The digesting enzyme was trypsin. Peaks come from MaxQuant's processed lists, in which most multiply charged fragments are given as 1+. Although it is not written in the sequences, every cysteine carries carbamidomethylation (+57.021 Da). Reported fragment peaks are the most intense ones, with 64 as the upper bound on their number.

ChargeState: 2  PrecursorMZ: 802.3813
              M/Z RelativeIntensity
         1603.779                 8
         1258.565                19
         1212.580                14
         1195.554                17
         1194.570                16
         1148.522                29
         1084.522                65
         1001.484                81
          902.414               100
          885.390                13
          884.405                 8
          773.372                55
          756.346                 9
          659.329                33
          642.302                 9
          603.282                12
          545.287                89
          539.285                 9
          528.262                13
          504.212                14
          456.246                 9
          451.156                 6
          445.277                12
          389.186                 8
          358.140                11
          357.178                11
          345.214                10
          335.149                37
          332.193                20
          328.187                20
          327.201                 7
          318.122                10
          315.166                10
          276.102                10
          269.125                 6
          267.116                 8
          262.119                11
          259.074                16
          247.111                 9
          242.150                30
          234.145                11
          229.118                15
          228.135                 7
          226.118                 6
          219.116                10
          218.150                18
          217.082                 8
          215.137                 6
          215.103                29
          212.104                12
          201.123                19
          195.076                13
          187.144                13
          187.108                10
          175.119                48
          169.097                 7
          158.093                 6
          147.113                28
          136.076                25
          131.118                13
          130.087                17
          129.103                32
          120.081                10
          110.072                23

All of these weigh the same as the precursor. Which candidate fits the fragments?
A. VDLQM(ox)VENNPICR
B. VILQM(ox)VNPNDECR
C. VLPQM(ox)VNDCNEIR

A = VDLQM(ox)VENNPICR. Matched fragment ions of the b and y series: 12 for A, 2 for B and 1 for C.

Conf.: 99%
Labelled peaks: 158.09 = y1-NH3, 175.12 = y1, 187.11 = a2, 201.12 = internal DL-CO, 212.10 = internal NP, 215.10 = b2, 219.12 = internal M(ox)V-CO, 229.12 = internal DL, 242.15 = internal LQ, 247.11 = internal M(ox)V, 276.10 = internal QM(ox), 318.12 = y2-NH3, 328.19 = b3, 335.15 = y2, 357.18 = internal DLQ, 389.19 = internal LQM(ox), 456.25 = b4, 504.21 = internal DLQM(ox), 528.26 = y4-NH3, 539.29 = b5-CH4SO, 545.29 = y4, 603.28 = b5, 642.30 = y5-NH3, 659.33 = y5, 756.35 = y6-NH3, 773.37 = y6, 884.41 = y7-H2O, 885.39 = y7-NH3, 902.41 = y7, 1001.48 = y8, 1084.52 = y9-CH4SO, 1148.52 = y9, 1212.58 = y10-CH4SO, 1258.57 = y10-H2O